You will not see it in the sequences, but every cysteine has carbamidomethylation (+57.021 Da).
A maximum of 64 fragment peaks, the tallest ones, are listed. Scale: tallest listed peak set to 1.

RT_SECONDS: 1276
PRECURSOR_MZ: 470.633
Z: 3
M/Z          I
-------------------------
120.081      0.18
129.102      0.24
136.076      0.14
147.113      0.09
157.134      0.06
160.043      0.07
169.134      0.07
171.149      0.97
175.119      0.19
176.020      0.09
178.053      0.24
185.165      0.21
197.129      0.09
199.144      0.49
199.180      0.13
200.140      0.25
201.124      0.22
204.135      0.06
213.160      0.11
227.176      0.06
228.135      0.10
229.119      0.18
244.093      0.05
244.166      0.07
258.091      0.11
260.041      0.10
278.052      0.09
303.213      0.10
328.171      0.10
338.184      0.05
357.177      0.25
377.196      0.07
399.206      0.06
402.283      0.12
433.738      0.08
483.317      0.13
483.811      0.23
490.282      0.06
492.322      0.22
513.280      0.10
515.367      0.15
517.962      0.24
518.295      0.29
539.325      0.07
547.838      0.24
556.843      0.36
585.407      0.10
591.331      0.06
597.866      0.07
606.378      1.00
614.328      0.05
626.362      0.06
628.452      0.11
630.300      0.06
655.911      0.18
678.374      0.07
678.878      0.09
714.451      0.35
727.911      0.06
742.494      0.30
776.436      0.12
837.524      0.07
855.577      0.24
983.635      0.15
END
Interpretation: VVVEQLNLLVKR
Conf.: 99%
Modified residues: none
Elemental formula: C64H116N18O17
Calculated monoisotopic mass: 1408.8766 Da
Matched intensity: 62%
Bond coverage: 11 of 11
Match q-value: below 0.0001
Source protein: Mannose-6-phosphate isomerase (Mpi, Q924M7)
Species: Mus musculus
Fragment matches:
  175.119 y1
  303.213 y2
  402.283 y3
  515.367 y4
  628.452 y5
  742.494 y6
  855.577 y7
  983.635 y8
  492.322 y8 2+
  556.843 y9 2+
  606.378 y10 2+
  655.911 y11 2+
  199.144 b2
  483.811 y8-NH3 2+
  547.838 y9-H2O 2+
  597.866 y10-NH3 2+
  171.149 a2
  185.165 internal-LV-CO
  199.180 internal-LL-CO
  200.140 internal-LN-CO
  201.124 internal-VE-CO
  213.160 internal-LV
  227.176 internal-LL
  228.135 internal-LN
  229.119 internal-VE
  357.177 internal-VEQ

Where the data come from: The sample is from Mus musculus. Proteins were digested with trypsin. The instrument in this experiment was LTQ Orbitrap Elite; ions were fragmented by HCD.